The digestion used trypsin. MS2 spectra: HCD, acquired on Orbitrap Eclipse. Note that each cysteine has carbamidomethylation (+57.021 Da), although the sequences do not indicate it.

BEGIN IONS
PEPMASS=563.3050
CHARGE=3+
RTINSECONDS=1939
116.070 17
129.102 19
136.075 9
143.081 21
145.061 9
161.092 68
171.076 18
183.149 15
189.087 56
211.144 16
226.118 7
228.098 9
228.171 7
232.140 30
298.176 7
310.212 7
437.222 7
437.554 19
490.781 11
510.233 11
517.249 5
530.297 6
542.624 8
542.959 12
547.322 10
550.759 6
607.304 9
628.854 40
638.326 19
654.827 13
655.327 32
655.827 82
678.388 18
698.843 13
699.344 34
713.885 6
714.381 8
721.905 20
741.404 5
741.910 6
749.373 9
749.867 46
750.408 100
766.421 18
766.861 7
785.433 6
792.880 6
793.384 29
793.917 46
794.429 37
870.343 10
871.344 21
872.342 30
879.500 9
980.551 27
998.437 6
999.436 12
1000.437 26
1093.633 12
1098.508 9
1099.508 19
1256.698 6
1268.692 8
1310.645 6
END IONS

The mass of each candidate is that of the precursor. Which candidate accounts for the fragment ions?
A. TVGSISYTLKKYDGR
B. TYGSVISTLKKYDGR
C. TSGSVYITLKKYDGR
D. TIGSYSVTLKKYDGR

C. Matched b and y ion counts: 8 for A, 8 for B, 15 for C and 8 for D.

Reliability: very high, 99%
Identified fragments:
  136.075 immonium Y
  145.061 int. SG
  161.092 a2
  171.076 b2-H2O
  189.087 b2
  228.098 b3-H2O
  232.140 y2
  490.781 y8 2+
  510.233 y4
  547.322 y9 2+
  628.854 y10 2+
  638.326 y5
  678.388 y11 2+
  721.905 y12 2+
  741.404 y13-H2O 2+
  741.910 y13-H2O 2+ isotope
  750.408 y13 2+
  766.421 y6
  879.500 y7
  980.551 y8
  1093.633 y9
  1256.698 y10